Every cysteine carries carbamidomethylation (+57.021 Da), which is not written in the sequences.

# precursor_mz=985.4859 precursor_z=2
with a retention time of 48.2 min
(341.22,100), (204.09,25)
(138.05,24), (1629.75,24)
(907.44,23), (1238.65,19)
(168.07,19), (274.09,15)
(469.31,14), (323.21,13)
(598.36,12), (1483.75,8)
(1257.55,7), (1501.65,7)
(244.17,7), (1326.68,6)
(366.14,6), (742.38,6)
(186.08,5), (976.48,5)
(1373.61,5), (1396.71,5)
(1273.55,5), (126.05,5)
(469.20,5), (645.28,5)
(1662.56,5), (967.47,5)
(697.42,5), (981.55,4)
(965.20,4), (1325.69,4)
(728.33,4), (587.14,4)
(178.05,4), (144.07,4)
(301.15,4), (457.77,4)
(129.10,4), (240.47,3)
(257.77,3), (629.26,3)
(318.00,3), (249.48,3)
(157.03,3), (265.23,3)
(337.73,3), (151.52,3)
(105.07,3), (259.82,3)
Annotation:
244.17,y2 +PK
341.22,y3 +P
469.31,y4 +K
598.36,y5 +E
697.42,y6 +V
981.55,y8 +FH
1238.65,y11 +GEA
1325.69,y12 +S
1396.71,y13 +A
1483.75,y14 +S
742.38,y14^2+
907.44,y18^2+
301.15,b4
645.28,b8
1273.55,b14
1501.65,b16 +VE
1629.75,b17 +K
323.21,y3-H2O
469.20,b6-H2O
129.10,a2
976.48,precursor-H2O^2+
Likeliest peptide: GVGSGESASGEAFHVEKPPK
Confidence: 99%
Alternatives: none close
Modified residues: none
Theoretical neutral mass: 1968.9541 Da
Precursor error: +1.6 ppm
Bonds covered: 12 of 19
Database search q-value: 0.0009
Organism: Equus caballus
Measured neutral mass: 1968.957 Da
Peptide ends: one end was not made by the enzyme
Order not fixed by the main ion series: G1-V2, G3-S4, G5-E6, G10-A12, F13-H14, P19-K20

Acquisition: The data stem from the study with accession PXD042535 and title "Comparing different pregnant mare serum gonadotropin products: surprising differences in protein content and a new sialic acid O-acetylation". Sample from Equus caballus. The study compares the protein composition and the site-specific N-glycosylation of four commercial pregnant mare serum gonadotropin (equine chorionic gonadotropin) products by proteomics. Each product is one run, analysed for protein identification and glycopeptides. The sample: material: pregnant mare serum gonadotropin product; product: company D. Digest: trypsin. Instrument used: Q Exactive.